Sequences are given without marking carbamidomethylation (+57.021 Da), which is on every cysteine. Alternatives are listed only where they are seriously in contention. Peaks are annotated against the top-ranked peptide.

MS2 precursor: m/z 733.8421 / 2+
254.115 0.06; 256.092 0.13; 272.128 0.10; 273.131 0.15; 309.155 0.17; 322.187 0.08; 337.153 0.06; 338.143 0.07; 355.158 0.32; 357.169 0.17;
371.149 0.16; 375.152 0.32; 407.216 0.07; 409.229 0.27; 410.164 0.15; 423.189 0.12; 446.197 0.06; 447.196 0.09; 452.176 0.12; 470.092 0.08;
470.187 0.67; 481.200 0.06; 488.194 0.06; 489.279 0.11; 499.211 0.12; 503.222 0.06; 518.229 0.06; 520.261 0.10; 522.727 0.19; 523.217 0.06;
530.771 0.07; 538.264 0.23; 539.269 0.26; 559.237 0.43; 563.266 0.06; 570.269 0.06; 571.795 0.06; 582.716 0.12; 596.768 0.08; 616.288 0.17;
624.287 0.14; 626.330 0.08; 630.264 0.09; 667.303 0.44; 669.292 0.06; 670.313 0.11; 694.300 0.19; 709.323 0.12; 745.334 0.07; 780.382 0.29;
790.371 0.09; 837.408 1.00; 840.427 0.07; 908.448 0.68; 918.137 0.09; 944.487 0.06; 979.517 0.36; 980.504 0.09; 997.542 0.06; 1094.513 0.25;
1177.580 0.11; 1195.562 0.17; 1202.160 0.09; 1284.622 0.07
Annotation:
mz,ion
322.19,y(2) +FR
538.26,y(4) +ES
667.30,y(5) +E
780.38,y(6) +L
837.41,y(7) +G
908.45,y(8) +A
1094.51,y(10) +DA
1195.56,y(11) +T
272.13,b(3) +[Acetyl]-AAS
488.19,b(5) +TD
559.24,b(6) +A
630.26,b(7) +A
520.26,y(4)-H2O
254.12,b(3)-H2O
355.16,b(4)-H2O
470.19,b(5)-H2O
669.29,b(8)-H2O
375.15,int. ASTD
Ranking: {"[Acetyl]-AASTDAAGLEESFR": "very strong"}
Modified residues: acetylation on the N-terminus
Theoretical neutral mass: 1465.6685 Da
Precursor mass error: +0.8 ppm
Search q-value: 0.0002
Stretches of unproven order: A1-S3, E11-S12, F13-R14

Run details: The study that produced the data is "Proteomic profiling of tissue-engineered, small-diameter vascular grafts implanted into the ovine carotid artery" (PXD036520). In terms of species, the sample is from Ovis aries. Proteomic profiling of biodegradable small-diameter tissue-engineered vascular grafts explanted from the sheep carotid artery after long-term implantation, to find molecular signatures of graft remodelling or failure. Grafts are compared with intact contralateral carotid arteries from the same animals. Protein digestion was performed with trypsin. Acquisition was done on timsTOF Pro.